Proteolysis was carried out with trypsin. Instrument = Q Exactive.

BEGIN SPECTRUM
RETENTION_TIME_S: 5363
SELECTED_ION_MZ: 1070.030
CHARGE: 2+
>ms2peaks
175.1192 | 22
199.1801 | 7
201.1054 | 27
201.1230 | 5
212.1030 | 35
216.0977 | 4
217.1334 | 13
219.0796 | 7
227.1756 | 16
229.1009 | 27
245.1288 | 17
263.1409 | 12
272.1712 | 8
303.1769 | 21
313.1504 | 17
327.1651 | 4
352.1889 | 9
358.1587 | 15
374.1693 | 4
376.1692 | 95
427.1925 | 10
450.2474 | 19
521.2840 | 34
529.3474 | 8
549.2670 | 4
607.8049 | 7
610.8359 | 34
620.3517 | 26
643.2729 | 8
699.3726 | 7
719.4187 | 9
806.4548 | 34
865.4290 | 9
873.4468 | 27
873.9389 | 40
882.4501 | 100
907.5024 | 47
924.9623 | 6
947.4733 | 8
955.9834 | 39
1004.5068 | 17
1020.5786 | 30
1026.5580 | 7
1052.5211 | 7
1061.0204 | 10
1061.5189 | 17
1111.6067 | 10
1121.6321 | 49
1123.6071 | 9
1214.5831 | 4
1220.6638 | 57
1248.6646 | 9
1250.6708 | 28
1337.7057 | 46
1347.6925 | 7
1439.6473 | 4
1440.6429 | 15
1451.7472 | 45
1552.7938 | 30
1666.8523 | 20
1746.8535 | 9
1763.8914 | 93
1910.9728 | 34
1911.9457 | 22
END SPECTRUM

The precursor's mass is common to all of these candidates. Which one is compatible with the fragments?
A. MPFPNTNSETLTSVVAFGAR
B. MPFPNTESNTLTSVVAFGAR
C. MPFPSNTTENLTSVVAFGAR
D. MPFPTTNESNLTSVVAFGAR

A

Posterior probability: 0.99
Assignments: 175.1192 -> y1, 201.1054 -> a2, 212.1030 -> int PN, 216.0977 -> int NT, 217.1334 -> int PF-CO, 229.1009 -> b2, 245.1288 -> int PF, 303.1769 -> y3, 313.1504 -> int PNT, 358.1587 -> b3-H2O, 376.1692 -> b3, 427.1925 -> int PNTN, 450.2474 -> y4, 521.2840 -> y5, 620.3517 -> y6, 643.2729 -> int PNTNSE, 719.4187 -> y7, 806.4548 -> y8, 873.4468 -> y17-H2O²⁺, 873.9389 -> y17-NH3²⁺, 882.4501 -> y17²⁺, 907.5024 -> y9, 947.4733 -> y18-NH3²⁺, 955.9834 -> y18²⁺, 1004.5068 -> y19²⁺, 1020.5786 -> y10, 1061.0204 -> prec-H2O²⁺, 1061.5189 -> prec-NH3²⁺, 1121.6321 -> y11, 1250.6708 -> y12, 1337.7057 -> y13, 1451.7472 -> y14, 1552.7938 -> y15, 1666.8523 -> y16, 1746.8535 -> y17-NH3, 1763.8914 -> y17, 1910.9728 -> y18
Likely also present: APSAAATAQTTSGVASADVSELPPLGPDDLGALR [z=3] - 327.1651 -> b4, 529.3474 -> y5, 1026.5580 -> y10, 1123.6071 -> y11, 1220.6638 -> y12